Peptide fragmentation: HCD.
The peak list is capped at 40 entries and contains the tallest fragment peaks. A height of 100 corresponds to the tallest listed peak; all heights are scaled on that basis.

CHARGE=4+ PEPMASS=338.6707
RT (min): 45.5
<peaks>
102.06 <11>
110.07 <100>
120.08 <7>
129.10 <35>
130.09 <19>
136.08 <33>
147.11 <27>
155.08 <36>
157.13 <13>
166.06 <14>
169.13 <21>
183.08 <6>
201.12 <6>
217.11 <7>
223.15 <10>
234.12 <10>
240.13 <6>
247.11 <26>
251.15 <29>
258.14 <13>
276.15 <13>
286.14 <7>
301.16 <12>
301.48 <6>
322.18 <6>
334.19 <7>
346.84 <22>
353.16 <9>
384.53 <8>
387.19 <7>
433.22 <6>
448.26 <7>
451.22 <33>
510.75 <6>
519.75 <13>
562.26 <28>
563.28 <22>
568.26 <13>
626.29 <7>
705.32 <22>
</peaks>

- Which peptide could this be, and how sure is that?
  EALHPVHYEEK
Estimated probability: 0.99

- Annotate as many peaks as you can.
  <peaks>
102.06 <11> a1
110.07 <100> imm(H)
120.08 <7> unknown
129.10 <35> y1-H2O
130.09 <19> y1-NH3
136.08 <33> imm(Y)
147.11 <27> y1
155.08 <36> unknown
157.13 <13> unknown
166.06 <14> unknown
169.13 <21> unknown
183.08 <6> b2-H2O
201.12 <6> unknown
217.11 <7> b4-H2O++
223.15 <10> internal LH-CO
234.12 <10> unknown
240.13 <6> unknown
247.11 <26> unknown
251.15 <29> internal LH
258.14 <13> y2-H2O
276.15 <13> y2
286.14 <7> unknown
301.16 <12> unknown
301.48 <6> unknown
322.18 <6> internal ALH
334.19 <7> internal HPV
346.84 <22> y8+++
353.16 <9> y5++
384.53 <8> y9+++
387.19 <7> y3-H2O
433.22 <6> b4-H2O
448.26 <7> unknown
451.22 <33> b4
510.75 <6> y8-H2O++
519.75 <13> y8++
562.26 <28> unknown
563.28 <22> unknown
568.26 <13> y4
626.29 <7> internal PVHYE
705.32 <22> y5
</peaks>

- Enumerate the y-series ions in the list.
  y1, y2, y4, y5, y8 and y9.